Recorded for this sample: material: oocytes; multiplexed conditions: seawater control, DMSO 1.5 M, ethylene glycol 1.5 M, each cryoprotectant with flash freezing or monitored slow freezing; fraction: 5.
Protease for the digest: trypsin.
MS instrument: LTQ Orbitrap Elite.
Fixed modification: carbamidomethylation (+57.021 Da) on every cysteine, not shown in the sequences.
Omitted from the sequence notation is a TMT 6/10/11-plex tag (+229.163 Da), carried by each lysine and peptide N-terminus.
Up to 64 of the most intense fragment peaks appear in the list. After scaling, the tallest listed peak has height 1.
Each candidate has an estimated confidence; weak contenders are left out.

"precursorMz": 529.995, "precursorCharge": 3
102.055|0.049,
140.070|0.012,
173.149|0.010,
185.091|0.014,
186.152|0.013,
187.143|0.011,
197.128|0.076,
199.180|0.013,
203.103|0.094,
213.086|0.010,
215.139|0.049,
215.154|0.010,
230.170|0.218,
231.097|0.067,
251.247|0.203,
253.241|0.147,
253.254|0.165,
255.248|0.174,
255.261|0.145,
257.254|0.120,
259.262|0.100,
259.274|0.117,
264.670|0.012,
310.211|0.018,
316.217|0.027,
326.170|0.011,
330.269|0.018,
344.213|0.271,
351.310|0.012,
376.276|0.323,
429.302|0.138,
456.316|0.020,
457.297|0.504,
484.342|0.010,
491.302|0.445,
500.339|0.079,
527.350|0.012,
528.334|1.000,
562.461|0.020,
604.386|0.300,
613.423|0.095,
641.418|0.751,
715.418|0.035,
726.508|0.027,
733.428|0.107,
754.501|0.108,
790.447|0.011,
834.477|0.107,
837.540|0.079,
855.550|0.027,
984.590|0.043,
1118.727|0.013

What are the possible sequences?
NIALITEIDK (prob. 99%)

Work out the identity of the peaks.
* 102.055 = immonium E
* 187.143 = internal-IT-CO
* 197.128 = internal-IT-H2O
* 203.103 = internal-TE-CO
* 213.086 = internal-TE-H2O
* 215.139 = internal-IT
* 230.170 = whole tag
* 231.097 = internal-TE
* 316.217 = a1
* 344.213 = b1
* 376.276 = y1
* 429.302 = a2
* 457.297 = b2
* 491.302 = y2
* 500.339 = a3
* 528.334 = b3
* 604.386 = y3
* 613.423 = a4
* 641.418 = b4
* 715.418 = y4-H2O
* 726.508 = a5
* 733.428 = y4
* 754.501 = b5
* 834.477 = y5
* 837.540 = b6-H2O
* 855.550 = b6
* 984.590 = b7

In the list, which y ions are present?
y1, y2, y3, y4 and y5.

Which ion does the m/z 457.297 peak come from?
You are looking at b2 at m/z 457.297, which corresponds to the first 2 residues (NI), charge 1+.

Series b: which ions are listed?
b1, b2, b3, b4, b5, b6 and b7.